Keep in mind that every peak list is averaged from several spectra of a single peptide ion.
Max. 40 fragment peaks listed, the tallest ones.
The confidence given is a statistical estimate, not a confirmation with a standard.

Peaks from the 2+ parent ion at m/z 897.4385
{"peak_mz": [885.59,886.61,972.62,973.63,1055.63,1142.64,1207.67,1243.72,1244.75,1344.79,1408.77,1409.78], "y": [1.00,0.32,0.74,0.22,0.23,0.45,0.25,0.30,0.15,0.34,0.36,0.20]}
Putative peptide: GVSAATTSM(ox)SPSAAAEALR (uncertain)
Assigned peaks:
* 885.59 = y9
* 972.62 = y10
* 1408.77 = y14
* 1207.67 = a14
* 886.61 = y9+i
* 973.63 = y10+i
* 1409.78 = y14+i

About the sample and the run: Sample organism: Zea mays. Note that fragmentation was by HCD. The fragment scans are low resolution (about ±0.5 m/z).